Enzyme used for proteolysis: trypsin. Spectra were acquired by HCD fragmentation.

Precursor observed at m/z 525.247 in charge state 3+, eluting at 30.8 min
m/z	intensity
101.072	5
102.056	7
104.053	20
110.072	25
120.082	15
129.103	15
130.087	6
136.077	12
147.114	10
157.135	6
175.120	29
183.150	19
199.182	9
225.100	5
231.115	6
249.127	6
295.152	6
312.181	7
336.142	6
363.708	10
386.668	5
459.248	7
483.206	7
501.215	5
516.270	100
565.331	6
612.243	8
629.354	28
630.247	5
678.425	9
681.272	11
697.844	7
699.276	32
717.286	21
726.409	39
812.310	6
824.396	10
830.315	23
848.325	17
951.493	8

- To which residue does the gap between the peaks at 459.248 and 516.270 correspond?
  The match is glycine (G): gap 57.022, residue mass 57.021.

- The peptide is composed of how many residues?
  13 amino acid residues.

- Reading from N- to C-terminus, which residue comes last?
  Arginine (R)

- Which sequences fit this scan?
  EFSHESMPIGFHR [high, 99%]

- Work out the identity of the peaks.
  516.270 -> y4+ | 726.409 -> y6+ | 699.276 -> b6-H2O+ | 175.120 -> y1+ | 629.354 -> y5+ | 110.072 -> immonium H | 830.315 -> b7-H2O+ | 717.286 -> b6+ | 104.053 -> immonium M | 848.325 -> b7+ | 120.082 -> immonium F | 363.708 -> y6++ | 612.243 -> b5-H2O+ | 459.248 -> y3+ | 102.056 -> a1+ | 483.206 -> b4-H2O+ | 312.181 -> y2+ | 249.127 -> a2+ | 295.152 -> y2-NH3+ | 630.247 -> b5+ | 225.100 -> SH internal | 501.215 -> b4+

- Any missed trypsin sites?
  None.